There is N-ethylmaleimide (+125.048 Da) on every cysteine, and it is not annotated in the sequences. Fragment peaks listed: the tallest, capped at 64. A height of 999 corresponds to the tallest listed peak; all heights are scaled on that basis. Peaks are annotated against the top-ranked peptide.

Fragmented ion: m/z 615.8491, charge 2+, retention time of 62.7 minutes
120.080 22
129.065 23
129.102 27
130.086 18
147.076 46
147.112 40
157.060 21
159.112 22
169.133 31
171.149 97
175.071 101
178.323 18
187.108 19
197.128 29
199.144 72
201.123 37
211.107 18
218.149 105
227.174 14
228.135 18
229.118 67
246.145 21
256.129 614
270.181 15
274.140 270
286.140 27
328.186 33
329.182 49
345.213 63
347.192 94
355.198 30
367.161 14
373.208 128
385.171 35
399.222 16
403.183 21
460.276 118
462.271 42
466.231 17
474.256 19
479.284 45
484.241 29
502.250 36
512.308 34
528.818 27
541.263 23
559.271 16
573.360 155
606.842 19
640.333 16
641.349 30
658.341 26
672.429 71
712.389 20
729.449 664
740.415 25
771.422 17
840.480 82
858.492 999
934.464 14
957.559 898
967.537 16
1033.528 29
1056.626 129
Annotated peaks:
129.102  y1-H2O
130.086  y1-NH3
147.076  a2
147.112  y1
157.060  b2-H2O
159.112  int SV-CO
171.149  int VV-CO
175.071  b2
187.108  int SV
199.144  int VV
201.123  y2-NH3
211.107  int VE-H2O
218.149  y2
227.174  int LL
229.118  int VE
246.145  a3
256.129  b3-H2O
270.181  int GVL
274.140  b3
286.140  int VEG
328.186  int VVE
329.182  y3-H2O
345.213  a4
347.192  y3
355.198  b4-H2O
373.208  b4
399.222  int EGVL
460.276  y4
474.256  a5
479.284  y9²⁺
484.241  b5-H2O
502.250  b5
528.818  y10²⁺
541.263  b6-H2O
559.271  b6
573.360  y5
606.842  parent-H2O²⁺
640.333  b7-H2O
658.341  b7
672.429  y6
729.449  y7
771.422  b8
840.480  y8-H2O
858.492  y8
957.559  y9
1056.626  y10
Ranking:
1. SSVVEGVLLEAK	almost certain
Chemical formula: C54H95N13O19
Calculated mass: 1229.6867 Da
Error: -2.5 ppm
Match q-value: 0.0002
Precursor neutral mass: 1229.684 Da
Residues whose order the peaks leave open: none

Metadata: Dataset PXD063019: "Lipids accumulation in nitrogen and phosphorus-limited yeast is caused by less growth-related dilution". Species in the dataset: Yarrowia lipolytica and Rhodotorula toruloides. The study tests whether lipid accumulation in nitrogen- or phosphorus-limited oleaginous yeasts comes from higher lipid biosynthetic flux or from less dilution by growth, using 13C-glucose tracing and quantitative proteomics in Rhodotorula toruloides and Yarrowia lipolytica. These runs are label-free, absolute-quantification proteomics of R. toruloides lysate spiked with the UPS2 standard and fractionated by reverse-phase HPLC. The sample: strain: IFO0880; material: cells; method: label-free data-dependent acquisition, Orbitrap Fusion Lumos. Proteins were proteolysed with trypsin. Peptides were fragmented with HCD.